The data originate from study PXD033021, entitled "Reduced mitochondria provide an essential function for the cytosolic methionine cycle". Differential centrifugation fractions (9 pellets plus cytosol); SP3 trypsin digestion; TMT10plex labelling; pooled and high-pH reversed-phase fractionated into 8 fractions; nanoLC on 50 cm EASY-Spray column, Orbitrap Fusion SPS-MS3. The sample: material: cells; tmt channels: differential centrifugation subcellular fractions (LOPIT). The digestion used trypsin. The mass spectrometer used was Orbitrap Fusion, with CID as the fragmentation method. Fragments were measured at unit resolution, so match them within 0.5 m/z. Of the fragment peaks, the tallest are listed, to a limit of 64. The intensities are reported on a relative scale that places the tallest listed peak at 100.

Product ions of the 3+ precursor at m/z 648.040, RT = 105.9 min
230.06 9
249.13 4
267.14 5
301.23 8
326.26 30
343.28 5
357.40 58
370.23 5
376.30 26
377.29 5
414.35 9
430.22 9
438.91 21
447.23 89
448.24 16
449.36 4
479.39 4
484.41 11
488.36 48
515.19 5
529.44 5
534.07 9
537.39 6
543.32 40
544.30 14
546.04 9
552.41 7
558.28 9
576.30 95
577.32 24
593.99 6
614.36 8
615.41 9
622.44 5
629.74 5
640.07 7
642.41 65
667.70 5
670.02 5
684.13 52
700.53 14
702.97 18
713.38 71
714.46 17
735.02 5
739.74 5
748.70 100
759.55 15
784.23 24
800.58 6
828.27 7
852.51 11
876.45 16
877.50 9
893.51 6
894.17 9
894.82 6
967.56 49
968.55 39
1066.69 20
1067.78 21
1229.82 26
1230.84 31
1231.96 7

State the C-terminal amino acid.
Lysine, K.

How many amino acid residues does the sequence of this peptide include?
13 residues in total.

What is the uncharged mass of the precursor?
1941.098 Da; that is (m/z − 1.00728) times 3.

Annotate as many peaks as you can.
326.26 y6^3
343.28 b1
357.40 y4^2
370.23 b5^2
376.30 y1
377.29 y1 isotope
414.35 b2
438.91 y5^2
447.23 y2
448.24 y2 isotope
479.39 y6-H2O^2
484.41 b7^2
488.36 y6^2
534.07 b8^2 or y12^3
543.32 b3
544.30 b3 isotope
546.04 y7^2
558.28 y3-H2O
576.30 y3
577.32 y3 isotope
614.36 a4
615.41 b9^2
642.41 b4
684.13 b10^2
700.53 y10^2
713.38 y4
714.46 y4 isotope
748.70 b11^2
784.23 b12^2
800.58 y12^2
852.51 b6
876.45 y5
877.50 y5 isotope
967.56 b7
1066.69 b8
1229.82 b9

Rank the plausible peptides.
- (tmt)-LAEVPIDVYHEAK(tmt) - confident, 99%

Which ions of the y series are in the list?
y1, y2, y3, y4, y5, y6, y7, y10 and y12.

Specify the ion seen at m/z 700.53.
At m/z 700.53 the ion is y10^2, which denotes the last 10 residues (VPIDVYHEAK), charge 2+.